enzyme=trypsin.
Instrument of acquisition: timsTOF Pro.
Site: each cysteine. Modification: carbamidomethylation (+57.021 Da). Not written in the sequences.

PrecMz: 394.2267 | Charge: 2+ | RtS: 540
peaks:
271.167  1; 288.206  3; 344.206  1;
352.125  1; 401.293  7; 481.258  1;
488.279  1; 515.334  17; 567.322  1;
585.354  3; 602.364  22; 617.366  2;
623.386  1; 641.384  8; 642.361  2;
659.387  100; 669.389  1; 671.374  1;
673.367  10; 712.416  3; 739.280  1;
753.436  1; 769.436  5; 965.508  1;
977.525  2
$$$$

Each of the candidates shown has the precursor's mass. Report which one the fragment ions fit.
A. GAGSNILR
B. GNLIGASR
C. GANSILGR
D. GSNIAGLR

Answer: A
Matching the b and y ions to the spectrum gives 5 for A, 0 for B, 1 for C and 1 for D.

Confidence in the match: 99%
Assigned peaks:
ion	m/z
y6	659.387
y5	602.364
y4	515.334
y6-H2O	641.384
y3	401.293
y2	288.206
y7-H2O	712.416
y6-NH3	642.361